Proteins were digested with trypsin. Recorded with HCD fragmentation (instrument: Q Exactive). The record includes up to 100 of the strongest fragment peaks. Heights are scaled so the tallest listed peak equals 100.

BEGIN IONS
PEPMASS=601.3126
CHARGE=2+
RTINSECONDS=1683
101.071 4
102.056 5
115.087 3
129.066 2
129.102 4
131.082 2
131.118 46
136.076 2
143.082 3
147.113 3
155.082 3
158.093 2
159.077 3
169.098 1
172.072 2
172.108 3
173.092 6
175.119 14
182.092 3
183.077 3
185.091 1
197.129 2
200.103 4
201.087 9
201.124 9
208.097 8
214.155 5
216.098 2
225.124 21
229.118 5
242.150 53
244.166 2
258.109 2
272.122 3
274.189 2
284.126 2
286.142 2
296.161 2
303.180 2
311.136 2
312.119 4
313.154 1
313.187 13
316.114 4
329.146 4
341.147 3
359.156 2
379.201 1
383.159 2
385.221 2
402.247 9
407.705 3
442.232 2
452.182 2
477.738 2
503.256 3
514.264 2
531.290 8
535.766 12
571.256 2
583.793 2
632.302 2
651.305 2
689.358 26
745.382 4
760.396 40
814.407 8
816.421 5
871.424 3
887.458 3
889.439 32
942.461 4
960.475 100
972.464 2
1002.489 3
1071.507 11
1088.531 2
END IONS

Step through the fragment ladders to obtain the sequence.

In neutral form, the 2+ precursor at m/z 601.3126 has a mass of 1200.611 Da.

y fragments, read from the C-terminus, starting with one water and one proton (19.018):
y1 175.119: +156.101 = R
y2 274.189: +99.070 = V
y3 402.247: +128.058 = Q
y4 531.290: +129.043 = E
y6 689.358: +158.068 = a gap, perhaps A + S, or G + T
y7 760.396: +71.038 = A
y8 889.439: +129.043 = E
y9 960.475: +71.036 = A
y10 1088.531: +128.056 = Q
Taking the last y ion from MH+ leaves 113.09 = L/I

Stepping through the b ions from the N-terminus, beginning from a proton (1.007):
b2 242.150: +241.143 = a gap, perhaps L/I + Q
b3 313.187: +71.037 = A
b4 442.232: +129.045 = E

These steps get as far as LQAEA[158.068 Da]EQVR, leaving the gaps open. L is written for L/I.

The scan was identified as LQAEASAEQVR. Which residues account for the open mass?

158.068 = SA (calculated 158.069)
Calculated mass 1200.610 Da; observed 1200.611 Da.

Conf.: 99%
What each peak is: y9 (960.475), b2 (242.150), y7 (760.396), y8 (889.439), y6 (689.358), b2-17 (225.124), y1 (175.119), b3 (313.187), y10-18(2+) (535.766), y10-17 (1071.507), y3 (402.247), int AE (201.087), y4 (531.290), int AE-28 (173.092), a2 (214.155), E immonium (102.056), int QAE (329.146), int QA (200.103), Q immonium (101.071), y9-18 (942.461), y8-18 (871.424), int AE-18 (183.077), int AEA (272.122), int QA-28 (172.108), int AS (159.077), y2 (274.189), y1-17 (158.093), int AS-28 (131.082), y10 (1088.531), y3-17 (385.221), int AEAS (359.156), int EQ (258.109), b4 (442.232), b3-17 (296.161), int QAE-18 (311.136), y4-17 (514.264)